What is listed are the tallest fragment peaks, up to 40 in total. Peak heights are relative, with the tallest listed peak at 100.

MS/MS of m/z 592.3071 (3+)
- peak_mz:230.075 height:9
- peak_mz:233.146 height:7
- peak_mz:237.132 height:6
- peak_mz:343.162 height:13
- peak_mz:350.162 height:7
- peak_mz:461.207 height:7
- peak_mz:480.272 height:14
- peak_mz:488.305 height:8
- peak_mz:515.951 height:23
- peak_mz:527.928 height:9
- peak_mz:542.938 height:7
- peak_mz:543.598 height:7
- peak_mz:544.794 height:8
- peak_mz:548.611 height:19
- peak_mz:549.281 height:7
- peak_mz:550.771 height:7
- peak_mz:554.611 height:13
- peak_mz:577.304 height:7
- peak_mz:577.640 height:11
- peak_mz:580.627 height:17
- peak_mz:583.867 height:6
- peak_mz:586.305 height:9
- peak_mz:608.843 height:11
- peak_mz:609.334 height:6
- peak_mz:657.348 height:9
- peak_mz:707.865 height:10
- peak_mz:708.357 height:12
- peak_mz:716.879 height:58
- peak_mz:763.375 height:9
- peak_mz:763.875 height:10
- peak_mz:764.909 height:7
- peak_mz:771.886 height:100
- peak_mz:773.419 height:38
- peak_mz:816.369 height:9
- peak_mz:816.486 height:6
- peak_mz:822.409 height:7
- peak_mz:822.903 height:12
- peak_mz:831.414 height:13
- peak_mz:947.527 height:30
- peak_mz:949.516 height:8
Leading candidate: NDISEKEQRWGAKTI (confidence 0.99)
Formula: C76H123N23O26 | Precursor error: -0.8 ppm | Cleavages seen: 8 of 14 | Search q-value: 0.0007 | From protein: Hematopoietic lineage cell-specific protein (HCLS1, P14317) | Organism: Homo sapiens | Neutral mass: 1773.899 Da
Assigned peaks: b2 at 230.08 | y2 at 233.15 | b3 at 343.16 | y8++ at 480.27 | y13+++ at 515.95 | y9++ at 544.79 | b9++ at 550.77 | precursor-H2O+++ at 586.31 | y10++ at 608.84 | y12-H2O++ at 707.87 | y12-NH3++ at 708.36 | y12++ at 716.88 | b13-NH3++ at 763.38 | b13-NH3++ M+1 at 763.88 | y13-NH3++ at 764.91 | b13++ at 771.89 | y13++ at 773.42 | b7 at 816.37 | b14++ at 822.41

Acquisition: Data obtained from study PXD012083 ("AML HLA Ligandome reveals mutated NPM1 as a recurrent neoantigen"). Source organism: Homo sapiens. Sample details: material: peripheral blood mononuclear cells; clinical group: acute myeloid leukemia; extract: HLA-bound peptides (immunoprecipitation). Sample preparation did not include digestion with a protease. Precursor fragmentation: CID.